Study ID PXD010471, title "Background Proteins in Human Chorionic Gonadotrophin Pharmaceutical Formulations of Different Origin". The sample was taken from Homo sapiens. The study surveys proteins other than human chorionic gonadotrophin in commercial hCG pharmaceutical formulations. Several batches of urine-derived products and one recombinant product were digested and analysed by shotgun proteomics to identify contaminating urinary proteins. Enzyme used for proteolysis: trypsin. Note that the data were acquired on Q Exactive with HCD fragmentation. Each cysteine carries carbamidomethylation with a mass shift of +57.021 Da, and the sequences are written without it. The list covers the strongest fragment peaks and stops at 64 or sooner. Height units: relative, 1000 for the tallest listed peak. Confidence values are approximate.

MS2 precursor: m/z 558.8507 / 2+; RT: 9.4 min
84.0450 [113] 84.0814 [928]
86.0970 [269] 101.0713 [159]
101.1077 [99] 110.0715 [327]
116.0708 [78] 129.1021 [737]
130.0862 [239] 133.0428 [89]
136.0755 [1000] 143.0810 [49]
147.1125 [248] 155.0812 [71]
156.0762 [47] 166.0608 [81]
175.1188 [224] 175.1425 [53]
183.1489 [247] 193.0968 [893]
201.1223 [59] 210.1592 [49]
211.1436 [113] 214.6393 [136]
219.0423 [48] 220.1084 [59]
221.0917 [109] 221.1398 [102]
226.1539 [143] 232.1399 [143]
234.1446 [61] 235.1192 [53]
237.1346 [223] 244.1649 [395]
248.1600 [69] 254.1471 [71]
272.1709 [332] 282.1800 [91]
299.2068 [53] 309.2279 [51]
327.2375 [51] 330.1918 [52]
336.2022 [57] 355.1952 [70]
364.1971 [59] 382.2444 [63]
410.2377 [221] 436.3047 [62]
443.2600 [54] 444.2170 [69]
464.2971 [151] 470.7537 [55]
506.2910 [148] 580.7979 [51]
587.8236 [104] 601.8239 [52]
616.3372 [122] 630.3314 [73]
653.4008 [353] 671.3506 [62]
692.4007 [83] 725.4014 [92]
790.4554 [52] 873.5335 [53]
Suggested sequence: KVVHPLAQPK (99%)
Mods: none | Formula: C52H89N15O12 | Calculated mass: 1115.6815 Da | Precursor mass error: +4.8 ppm | Share of listed intensity explained: 52% | Organism: Homo sapiens | Specificity: one end was not made by the enzyme | Order not fixed by the main ion series: K1-V3, P5-L6, A7-Q8
Peak assignments:
84.0450 [113][imm. Q-NH3] 84.0814 [928][imm. K-NH3]
86.0970 [269][imm. L/I] 101.0713 [159][imm. Q]
101.1077 [99][a1] 110.0715 [327][imm. H]
116.0708 [78][unassigned] 129.1021 [737][y1-H2O]
130.0862 [239][y1-NH3] 133.0428 [89][unassigned]
136.0755 [1000][unassigned] 143.0810 [49][unassigned]
147.1125 [248][y1] 155.0812 [71][unassigned]
156.0762 [47][unassigned] 166.0608 [81][unassigned]
175.1188 [224][unassigned] 175.1425 [53][unassigned]
183.1489 [247][unassigned] 193.0968 [893][unassigned]
201.1223 [59][unassigned] 210.1592 [49][b2-H2O]
211.1436 [113][b2-NH3] 214.6393 [136][unassigned]
219.0423 [48][unassigned] 220.1084 [59][unassigned]
221.0917 [109][unassigned] 221.1398 [102][unassigned]
226.1539 [143][y2-H2O] 232.1399 [143][unassigned]
234.1446 [61][unassigned] 235.1192 [53][unassigned]
237.1346 [223][unassigned] 244.1649 [395][y2]
248.1600 [69][unassigned] 254.1471 [71][unassigned]
272.1709 [332][b5-H2O^2] 282.1800 [91][PLA internal]
299.2068 [53][unassigned] 309.2279 [51][b3-H2O]
327.2375 [51][b3] 330.1918 [52][unassigned]
336.2022 [57][VVH internal] 355.1952 [70][y3-NH3]
364.1971 [59][unassigned] 382.2444 [63][unassigned]
410.2377 [221][PLAQ internal] 436.3047 [62][a4]
443.2600 [54][y4] 444.2170 [69][unassigned]
464.2971 [151][b4] 470.7537 [55][unassigned]
506.2910 [148][unassigned] 580.7979 [51][unassigned]
587.8236 [104][unassigned] 601.8239 [52][unassigned]
616.3372 [122][unassigned] 630.3314 [73][unassigned]
653.4008 [353][y6] 671.3506 [62][unassigned]
692.4007 [83][unassigned] 725.4014 [92][unassigned]
790.4554 [52][y7] 873.5335 [53][b8]